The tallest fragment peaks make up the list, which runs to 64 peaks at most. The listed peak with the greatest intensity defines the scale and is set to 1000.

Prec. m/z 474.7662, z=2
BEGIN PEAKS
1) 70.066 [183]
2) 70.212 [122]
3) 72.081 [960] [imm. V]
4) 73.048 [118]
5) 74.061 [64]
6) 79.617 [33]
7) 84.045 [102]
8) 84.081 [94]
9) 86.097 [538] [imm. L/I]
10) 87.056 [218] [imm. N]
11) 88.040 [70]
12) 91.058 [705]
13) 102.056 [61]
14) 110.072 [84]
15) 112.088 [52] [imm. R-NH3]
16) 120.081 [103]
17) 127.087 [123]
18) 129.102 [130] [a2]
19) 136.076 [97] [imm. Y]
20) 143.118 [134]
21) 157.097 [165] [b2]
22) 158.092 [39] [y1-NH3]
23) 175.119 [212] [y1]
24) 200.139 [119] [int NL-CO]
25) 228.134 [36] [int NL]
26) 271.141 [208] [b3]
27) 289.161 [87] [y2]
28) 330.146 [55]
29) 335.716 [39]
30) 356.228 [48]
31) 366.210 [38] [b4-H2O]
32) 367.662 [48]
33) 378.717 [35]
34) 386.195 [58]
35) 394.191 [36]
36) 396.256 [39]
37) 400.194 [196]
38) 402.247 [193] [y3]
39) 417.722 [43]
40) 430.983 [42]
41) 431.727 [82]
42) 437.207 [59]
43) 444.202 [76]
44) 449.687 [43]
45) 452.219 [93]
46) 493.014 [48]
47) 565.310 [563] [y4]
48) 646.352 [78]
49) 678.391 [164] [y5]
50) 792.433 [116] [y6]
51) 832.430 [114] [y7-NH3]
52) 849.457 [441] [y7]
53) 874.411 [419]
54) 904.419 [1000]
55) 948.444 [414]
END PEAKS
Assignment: VGNLYINR
Match probability: 0.99
Competing matches: -
Elemental formula: C42H69N13O12; Calculated monoisotopic mass: 947.5189 Da; Share of listed intensity explained: 48%; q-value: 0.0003

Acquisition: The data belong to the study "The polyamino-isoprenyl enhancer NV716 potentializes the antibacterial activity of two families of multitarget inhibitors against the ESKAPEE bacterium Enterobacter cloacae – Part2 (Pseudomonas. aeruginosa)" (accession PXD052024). Sample from Pseudomonas aeruginosa BWHPSA046. Experimental condition: strain: PAO1; material: total cell lysate; extract: streptavidin enrichment of desthiobiotin-clicked proteins. The protease used was trypsin. MS/MS acquired on Q Exactive Plus. Charge deconvolution was applied to those fragments whose charge was readable.